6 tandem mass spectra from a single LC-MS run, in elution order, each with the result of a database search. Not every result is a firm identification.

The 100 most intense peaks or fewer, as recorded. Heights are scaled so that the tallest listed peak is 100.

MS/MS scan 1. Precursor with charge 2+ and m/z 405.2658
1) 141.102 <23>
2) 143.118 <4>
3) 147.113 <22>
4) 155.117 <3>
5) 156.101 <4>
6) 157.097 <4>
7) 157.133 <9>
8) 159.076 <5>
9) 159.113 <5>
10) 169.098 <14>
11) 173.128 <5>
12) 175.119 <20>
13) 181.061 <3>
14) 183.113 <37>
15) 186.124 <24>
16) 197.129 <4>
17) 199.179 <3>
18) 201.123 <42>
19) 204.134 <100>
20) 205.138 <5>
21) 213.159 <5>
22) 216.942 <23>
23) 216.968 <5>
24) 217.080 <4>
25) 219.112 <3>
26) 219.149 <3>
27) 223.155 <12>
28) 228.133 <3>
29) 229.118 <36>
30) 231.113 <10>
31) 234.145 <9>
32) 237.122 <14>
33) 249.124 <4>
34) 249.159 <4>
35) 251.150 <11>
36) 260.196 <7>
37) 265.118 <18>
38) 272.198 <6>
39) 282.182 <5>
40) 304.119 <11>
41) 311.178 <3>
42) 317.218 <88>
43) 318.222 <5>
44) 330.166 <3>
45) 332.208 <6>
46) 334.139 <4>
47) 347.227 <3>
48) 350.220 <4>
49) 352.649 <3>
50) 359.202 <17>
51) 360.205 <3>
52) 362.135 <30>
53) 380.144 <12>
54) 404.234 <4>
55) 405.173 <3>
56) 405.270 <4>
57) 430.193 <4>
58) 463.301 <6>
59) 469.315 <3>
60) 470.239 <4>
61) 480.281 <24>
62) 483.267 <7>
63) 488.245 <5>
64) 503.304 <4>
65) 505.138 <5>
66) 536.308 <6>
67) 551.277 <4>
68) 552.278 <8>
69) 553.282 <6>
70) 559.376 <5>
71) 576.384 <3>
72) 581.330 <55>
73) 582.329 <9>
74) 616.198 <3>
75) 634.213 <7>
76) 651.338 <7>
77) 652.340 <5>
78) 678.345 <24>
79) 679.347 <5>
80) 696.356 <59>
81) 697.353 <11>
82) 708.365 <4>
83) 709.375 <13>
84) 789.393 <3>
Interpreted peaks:
y1+ +K: 147.113
y2+ +S: 234.145
y3+ +L: 347.227
y5+ +VI: 559.376
b2+ +HL: 251.150
b3+ +V: 350.220
b4+ +I: 463.301
b5+ +L: 576.384
b6++ +S: 332.208
a2+: 223.155
Top hit: HLVILSK - 90%

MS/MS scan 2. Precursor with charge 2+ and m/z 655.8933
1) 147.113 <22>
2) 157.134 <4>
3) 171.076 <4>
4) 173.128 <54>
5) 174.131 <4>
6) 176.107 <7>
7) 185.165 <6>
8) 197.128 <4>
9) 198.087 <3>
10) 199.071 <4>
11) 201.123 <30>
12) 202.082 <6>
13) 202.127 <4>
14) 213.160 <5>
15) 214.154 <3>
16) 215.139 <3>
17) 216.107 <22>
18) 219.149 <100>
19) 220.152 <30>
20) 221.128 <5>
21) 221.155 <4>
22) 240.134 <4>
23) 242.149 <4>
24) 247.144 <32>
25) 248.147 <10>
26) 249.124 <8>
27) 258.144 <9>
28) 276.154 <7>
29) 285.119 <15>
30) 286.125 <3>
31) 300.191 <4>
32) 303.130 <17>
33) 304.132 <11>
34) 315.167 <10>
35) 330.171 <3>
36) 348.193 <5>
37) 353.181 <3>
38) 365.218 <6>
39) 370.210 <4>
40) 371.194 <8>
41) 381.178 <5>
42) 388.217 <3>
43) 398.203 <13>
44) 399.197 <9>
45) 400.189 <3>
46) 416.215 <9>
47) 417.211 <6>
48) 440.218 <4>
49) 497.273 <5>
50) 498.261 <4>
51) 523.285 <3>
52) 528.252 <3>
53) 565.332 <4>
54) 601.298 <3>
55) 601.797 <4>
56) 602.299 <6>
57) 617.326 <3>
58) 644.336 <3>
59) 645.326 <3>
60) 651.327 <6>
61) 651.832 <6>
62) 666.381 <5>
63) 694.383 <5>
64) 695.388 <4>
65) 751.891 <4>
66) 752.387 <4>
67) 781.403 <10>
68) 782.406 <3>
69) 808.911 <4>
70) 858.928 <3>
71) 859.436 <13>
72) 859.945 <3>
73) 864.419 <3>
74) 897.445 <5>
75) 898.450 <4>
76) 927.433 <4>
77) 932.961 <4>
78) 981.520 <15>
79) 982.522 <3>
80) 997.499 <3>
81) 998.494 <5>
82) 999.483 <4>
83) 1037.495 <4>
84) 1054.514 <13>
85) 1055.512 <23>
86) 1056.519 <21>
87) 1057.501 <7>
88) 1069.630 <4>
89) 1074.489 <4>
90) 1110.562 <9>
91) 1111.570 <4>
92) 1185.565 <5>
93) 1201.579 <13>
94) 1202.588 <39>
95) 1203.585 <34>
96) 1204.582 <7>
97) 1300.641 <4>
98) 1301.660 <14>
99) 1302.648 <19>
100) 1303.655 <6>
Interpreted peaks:
y1+ +K: 147.113
y10+: 1069.630
b2+ +QL: 242.149
y2-NH3+: 258.144
b5-NH3+: 523.285
a2+: 214.154
Top hit: QLVQALQAALQK - 75%; alternatively other - 25%
Likely co-fragmented peptide: VFTNSLVFGTSDRVYEK, charge 3, m/z 654.67; its peaks: b2+ 247.144, y2+ 276.154, b3+ 348.193, y8+ 997.499, y9+ 1054.514, y10+ 1201.579

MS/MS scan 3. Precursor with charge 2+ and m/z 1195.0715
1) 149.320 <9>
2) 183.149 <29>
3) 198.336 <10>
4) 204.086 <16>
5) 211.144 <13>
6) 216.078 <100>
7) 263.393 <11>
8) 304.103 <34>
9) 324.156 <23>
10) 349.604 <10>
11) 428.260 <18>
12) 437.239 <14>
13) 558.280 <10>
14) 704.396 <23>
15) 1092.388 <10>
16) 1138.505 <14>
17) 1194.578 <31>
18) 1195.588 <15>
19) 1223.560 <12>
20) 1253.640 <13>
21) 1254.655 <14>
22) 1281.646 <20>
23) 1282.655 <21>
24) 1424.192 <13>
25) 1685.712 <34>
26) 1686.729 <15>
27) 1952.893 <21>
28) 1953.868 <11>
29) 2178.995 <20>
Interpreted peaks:
y4+: 428.260
y11+: 1223.560
y18+: 1952.893
y20+ +PE: 2178.995
b2+ +LP: 211.144
b4+ +PE: 437.239
b7+ +PGL: 704.396
a2+: 183.149
PPE internal: 324.156
Top hit: LPPEPGLPDSYGFEYPSDVGPR - 60%; alternatively other - 40%

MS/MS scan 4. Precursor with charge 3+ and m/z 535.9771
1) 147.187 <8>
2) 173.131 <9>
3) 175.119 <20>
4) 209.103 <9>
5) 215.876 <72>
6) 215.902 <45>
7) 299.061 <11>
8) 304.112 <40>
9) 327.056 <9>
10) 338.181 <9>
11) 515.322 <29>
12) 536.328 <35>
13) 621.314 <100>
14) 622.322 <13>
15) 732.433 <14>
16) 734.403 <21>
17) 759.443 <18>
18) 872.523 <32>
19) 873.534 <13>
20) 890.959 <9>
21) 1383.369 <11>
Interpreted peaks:
y1+ +R: 175.119
y4+ +PYW: 621.314
y5+ +L: 734.403
b5+: 515.322
b7+ +PF: 759.443
b8+ +L: 872.523
y4+ 13C: 622.322
b8+ 13C: 873.534
Top hit: KVSSLPFLLPYWR - 90%

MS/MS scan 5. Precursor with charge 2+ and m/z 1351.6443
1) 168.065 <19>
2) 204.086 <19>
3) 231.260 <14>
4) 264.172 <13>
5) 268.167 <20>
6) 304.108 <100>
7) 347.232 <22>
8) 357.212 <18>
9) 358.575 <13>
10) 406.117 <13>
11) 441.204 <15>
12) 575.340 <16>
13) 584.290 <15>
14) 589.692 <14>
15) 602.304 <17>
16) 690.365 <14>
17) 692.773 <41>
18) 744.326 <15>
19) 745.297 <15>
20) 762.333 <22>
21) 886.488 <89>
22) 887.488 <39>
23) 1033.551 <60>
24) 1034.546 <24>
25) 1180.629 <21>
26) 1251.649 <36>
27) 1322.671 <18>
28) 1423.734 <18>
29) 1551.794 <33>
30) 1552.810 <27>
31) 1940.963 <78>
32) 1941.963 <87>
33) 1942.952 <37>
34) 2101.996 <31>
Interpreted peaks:
y3+ +SIK: 347.232
y5+ +EV: 575.340
y6+ +D: 690.365
y8+ +PV: 886.488
y9+ +F: 1033.551
y10+ +F: 1180.629
y11+ +A: 1251.649
y13+ +TA: 1423.734
y15+ +GA: 1551.794
y18+ +PEY: 1940.963
b4+: 357.212
b6+ +NM: 602.304
b7+ +C(cam): 762.333
b3-H2O+: 268.167
b6-H2O+: 584.290
b7-H2O+: 744.326
b7-NH3+: 745.297
y8+ 13C: 887.488
y9+ 13C: 1034.546
y15+ 13C: 1552.810
y18+ 13C: 1941.963
y18+ 13C2: 1942.952
Top hit: ATIANMC(cam)PEYGATAAFFPVDEVSIK - 99%

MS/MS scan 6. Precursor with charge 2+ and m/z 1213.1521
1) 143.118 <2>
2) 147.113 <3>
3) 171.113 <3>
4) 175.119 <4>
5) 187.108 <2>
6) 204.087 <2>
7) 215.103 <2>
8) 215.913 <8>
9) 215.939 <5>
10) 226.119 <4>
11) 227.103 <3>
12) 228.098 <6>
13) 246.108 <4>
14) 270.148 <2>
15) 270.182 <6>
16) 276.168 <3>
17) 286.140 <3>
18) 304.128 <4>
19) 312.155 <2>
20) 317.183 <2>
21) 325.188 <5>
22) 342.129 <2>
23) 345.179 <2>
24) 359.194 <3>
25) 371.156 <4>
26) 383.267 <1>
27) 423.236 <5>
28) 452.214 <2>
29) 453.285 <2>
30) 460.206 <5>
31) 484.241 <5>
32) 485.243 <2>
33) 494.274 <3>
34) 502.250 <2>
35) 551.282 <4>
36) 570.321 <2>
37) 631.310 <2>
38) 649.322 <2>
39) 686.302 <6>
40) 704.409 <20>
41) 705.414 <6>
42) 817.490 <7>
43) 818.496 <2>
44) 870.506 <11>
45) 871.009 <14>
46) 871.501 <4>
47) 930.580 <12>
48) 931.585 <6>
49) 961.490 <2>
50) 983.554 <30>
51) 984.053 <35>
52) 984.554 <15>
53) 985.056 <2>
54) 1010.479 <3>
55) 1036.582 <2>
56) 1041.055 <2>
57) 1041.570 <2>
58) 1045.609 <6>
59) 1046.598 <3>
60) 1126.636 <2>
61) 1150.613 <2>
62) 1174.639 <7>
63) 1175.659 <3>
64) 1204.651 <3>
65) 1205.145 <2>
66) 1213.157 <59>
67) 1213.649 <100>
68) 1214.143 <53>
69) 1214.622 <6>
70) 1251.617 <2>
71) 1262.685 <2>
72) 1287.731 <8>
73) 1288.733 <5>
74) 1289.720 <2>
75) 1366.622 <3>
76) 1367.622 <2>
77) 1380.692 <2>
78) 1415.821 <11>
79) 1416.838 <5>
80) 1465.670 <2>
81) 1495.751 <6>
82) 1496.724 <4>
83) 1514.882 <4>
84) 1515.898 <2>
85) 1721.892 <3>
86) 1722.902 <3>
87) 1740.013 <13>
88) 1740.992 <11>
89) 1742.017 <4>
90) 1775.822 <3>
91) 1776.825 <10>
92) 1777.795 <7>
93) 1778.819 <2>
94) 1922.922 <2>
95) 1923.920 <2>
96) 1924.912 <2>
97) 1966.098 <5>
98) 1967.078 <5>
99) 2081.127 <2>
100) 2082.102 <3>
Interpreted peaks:
y1+ +R: 175.119
y2+ +T: 276.168
y3+ +F: 423.236
y4+ +A: 494.274
y6+ +PL: 704.409
y7+ +L: 817.490
y8+ +I: 930.580
y9+ +D: 1045.609
y10+ +E: 1174.639
y11+ +L: 1287.731
y12+ +K: 1415.821
y13+ +V: 1514.882
y15+ +PQ: 1740.013
y15++: 870.506
y17+ +PE: 1966.098
y17++: 983.554
y18+ +D: 2081.127
y18++: 1041.055
b3+ +SSA: 246.108
b4+ +V: 345.179
b5+ +D: 460.206
b7+ +PE: 686.302
b10+ +PQV: 1010.479
b13+ +KLE: 1380.692
b14+ +D: 1495.751
b16+ +IL: 1721.892
b3-H2O+: 228.098
a4+: 317.183
precursor-NH3++: 1204.651
precursor++: 1213.157
AV-CO internal: 143.118
AV internal: 171.113
VD-CO internal: 187.108
VD internal: 215.103
PQ internal: 226.119
PE internal: 227.103
AVD internal: 286.140
VDP internal: 312.155
PQV internal: 325.188
DPE internal: 342.129
PEPQ internal: 452.214
PQVK internal: 453.285
PEPQV internal: 551.282
y6+ 13C: 705.414
y7+ 13C: 818.496
y15++ 13C: 871.009
y8+ 13C: 931.585
y17++ 13C: 984.053
y17++ 13C2: 984.554
y17++ 13C3: 985.056
precursor-NH3++ 13C: 1205.145
precursor++ 13C: 1213.649
precursor++ 13C2: 1214.143
y11+ 13C: 1288.733
y13+ 13C: 1515.898
b16+ 13C: 1722.902
Top hit: SSAVDPEPQVKLEDILPLAFTR - 99%

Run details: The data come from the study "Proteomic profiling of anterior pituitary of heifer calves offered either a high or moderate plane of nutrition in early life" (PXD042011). Taxonomy: Bos taurus. The study asks how an enhanced plane of nutrition in early life affects the anterior pituitary proteome of heifer calves. Calves were fed a high or moderate plane of nutrition from 3 to 21 weeks of age. Anterior pituitary tissue was then harvested for label-free proteomics. The enzyme used for digestion was trypsin. These are HCD spectra acquired on Q Exactive HF.